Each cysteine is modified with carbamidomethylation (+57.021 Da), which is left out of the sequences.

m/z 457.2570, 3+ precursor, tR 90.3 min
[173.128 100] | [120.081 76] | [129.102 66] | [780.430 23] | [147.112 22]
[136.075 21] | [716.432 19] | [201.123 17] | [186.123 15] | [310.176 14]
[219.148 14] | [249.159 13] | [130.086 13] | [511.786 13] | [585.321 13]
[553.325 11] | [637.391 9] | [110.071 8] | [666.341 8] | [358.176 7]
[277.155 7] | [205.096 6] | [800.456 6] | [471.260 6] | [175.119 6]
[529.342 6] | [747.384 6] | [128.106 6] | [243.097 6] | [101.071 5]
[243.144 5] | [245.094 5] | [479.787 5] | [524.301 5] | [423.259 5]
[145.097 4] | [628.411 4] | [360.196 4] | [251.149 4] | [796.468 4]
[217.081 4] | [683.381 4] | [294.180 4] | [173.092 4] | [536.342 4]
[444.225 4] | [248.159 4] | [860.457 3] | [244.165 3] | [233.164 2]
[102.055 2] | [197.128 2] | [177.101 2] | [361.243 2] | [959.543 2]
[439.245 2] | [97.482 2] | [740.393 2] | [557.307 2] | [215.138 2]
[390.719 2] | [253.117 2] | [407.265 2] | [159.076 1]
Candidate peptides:
1. SLFGGKPM(+15.99)IIYK [very high, 99%]
Modified residues: oxidation on M8
Precursor error: +1.2 ppm
Explained intensity: 77%
From protein: Gelsolin (Gsn, P13020)
Residues: 535-546
Taxon: Mus musculus
Cleavage: one end was not made by the enzyme
Order not shown by the fragments: S1-L2, G4-K6
Matched peaks: 120.081 [imm F], 129.102 [y1-H2O], 130.086 [y1-NH3], 136.075 [imm Y], 147.112 [y1], 173.128 [a2], 177.101 [int(FG-CO)], 186.123 [int(GK)], 201.123 [b2], 205.096 [int(FG)], 243.144 [int(GGK)], 245.094 [int(PM(+15.99))], 249.159 [int(IY-CO)], 277.155 [int(IY)], 310.176 [y2], 358.176 [int(PM(+15.99)I)], 390.719 [y6++], 423.259 [y3], 444.225 [b5-H2O], 471.260 [int(PM(+15.99)II)], 479.787 [y9-CH4SO++], 511.786 [y9++], 536.342 [y4], 553.325 [y10-CH4SO++], 585.321 [y10++], 683.381 [y5], 716.432 [y6-CH4SO], 780.430 [y6]

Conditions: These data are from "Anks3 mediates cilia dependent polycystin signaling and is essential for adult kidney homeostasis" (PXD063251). Material from Mus musculus was analysed. The sample: strain: Pkd1 flox/flox; Pax8rtTA; TetOCre; material: primary kidney cell culture; extract: anti-Anks3 immunoprecipitate, 75 kDa gel band. Digest: trypsin. Instrument for these spectra: Q Exactive Plus.